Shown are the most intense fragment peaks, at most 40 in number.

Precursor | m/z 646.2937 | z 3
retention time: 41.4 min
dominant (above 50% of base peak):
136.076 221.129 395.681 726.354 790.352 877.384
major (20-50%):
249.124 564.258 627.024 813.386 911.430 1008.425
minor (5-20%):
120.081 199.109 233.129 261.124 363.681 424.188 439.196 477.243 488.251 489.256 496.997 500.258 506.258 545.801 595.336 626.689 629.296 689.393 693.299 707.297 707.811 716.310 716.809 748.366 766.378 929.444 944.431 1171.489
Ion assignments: 790.352 is y(6), 221.129 is a(2), 395.681 is y(6) 2+, 877.384 is y(7), 726.354 is y(6)-CH4SO, 136.076 is imm Y, 249.124 is b(2), 813.386 is y(7)-CH4SO, 911.430 is b(8)-H2O, 564.258 is y(4), 1008.425 is y(8), 424.188 is PYY internal, 748.366 is b(7)-H2O, 261.124 is PY internal, 439.196 is y(7) 2+, 693.299 is y(5), 766.378 is b(7), 929.444 is b(8), 233.129 is PY-CO internal, 716.809 is y(11) 2+ 13C, 944.431 is y(8)-CH4SO, 120.081 is imm F, 1171.489 is y(9), 500.258 is y(4)-CH4SO, 716.310 is y(11) 2+, 363.681 is y(6)-CH4SO 2+, 707.297 is y(11)-H2O 2+, 488.251 is b(5)-H2O, 506.258 is b(5), 199.109 is TP internal
Sequence: TFVGTPYYMSPEQM(+15.99)NR - 99%
Elemental formula: C85H125N21O27S2; Matched intensity: 87%; Bond coverage: 8 of 15; Protein: Serine/threonine-protein kinase Nek2 (NEK2, P51955); Location: 175-190; Organism: Homo sapiens; Measured neutral mass: 1935.859 Da; Order not shown by the fragments: T1-F2, V3-T5, P6-Y7, Q13-R16

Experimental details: Taxon: Homo sapiens. Digested with trypsin. Which fragmentation method? HCD.